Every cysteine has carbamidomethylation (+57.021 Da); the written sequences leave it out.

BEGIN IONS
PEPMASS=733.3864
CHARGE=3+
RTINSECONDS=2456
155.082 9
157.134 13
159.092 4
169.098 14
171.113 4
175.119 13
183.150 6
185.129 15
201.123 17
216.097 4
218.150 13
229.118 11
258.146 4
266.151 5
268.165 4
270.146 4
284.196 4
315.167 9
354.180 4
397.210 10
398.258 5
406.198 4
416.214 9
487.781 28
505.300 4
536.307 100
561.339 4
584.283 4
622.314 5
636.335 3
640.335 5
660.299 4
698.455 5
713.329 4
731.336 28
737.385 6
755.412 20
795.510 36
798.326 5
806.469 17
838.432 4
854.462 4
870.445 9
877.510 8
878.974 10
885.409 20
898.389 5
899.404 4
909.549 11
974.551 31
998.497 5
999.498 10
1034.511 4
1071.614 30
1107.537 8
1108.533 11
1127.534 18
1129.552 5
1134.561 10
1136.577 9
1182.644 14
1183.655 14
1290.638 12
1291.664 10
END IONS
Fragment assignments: y2 218.150, y5 505.300, y8 806.469, y9 877.510, y10 974.551, y10^2 487.781, y11 1071.614, y11^2 536.307, b5 660.299, b6 731.336, b8 885.409, b9 998.497, b10 1127.534, y2-NH3 201.123, y12-H2O 1182.644, b6-H2O 713.329, b16-H2O^2 838.432, int PG 155.082, int AP 169.098, int GL 171.113, int PPA 266.151, int PGL 268.165, int PAT 270.146, int PGLE 397.210, immonium W 159.092, y12-H2O isotope 1183.655
Peptide call: KDWTEAPGLEPPATSLSTVAK
Probability correct: 99%
Lower-ranked matches: none in contention
Elemental formula: C98H156N24O33; Mass error: +4.9 ppm; Intensity explained: 57%; Protein match: Rho GTPase-activating protein 45 (Arhgap45, Q3TBD2); Protein positions: 36-56; Species: Mus musculus; Neutral mass: 2197.137 Da; Order not shown by the fragments: K1-E5, P7-G8, T14-L16, S17-V19, A20-K21

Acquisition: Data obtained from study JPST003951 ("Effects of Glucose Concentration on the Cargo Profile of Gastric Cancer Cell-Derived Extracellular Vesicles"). Biological source: Mus musculus. Sample details: strain: GAN-KP gastric cancer cells; material: extracellular vesicles from conditioned medium. Enzyme: trypsin. MS used: Q Exactive.